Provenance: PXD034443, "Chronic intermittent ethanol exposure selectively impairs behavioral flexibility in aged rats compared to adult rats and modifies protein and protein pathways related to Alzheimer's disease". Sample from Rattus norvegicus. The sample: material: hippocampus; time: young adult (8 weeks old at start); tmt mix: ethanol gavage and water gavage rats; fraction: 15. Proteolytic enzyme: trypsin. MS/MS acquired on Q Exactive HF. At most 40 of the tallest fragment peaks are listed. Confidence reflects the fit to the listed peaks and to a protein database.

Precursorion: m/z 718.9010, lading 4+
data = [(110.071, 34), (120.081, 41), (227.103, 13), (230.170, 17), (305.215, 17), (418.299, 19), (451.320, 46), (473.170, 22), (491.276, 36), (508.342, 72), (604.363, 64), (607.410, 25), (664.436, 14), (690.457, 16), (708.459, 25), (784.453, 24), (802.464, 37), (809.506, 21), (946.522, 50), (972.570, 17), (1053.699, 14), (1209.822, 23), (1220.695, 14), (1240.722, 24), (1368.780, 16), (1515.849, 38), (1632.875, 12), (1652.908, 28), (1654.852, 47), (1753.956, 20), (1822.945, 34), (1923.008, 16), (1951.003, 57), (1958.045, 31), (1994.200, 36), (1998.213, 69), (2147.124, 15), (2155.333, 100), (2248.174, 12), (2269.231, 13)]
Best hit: no confident match
Neutral mass: 2871.575 Da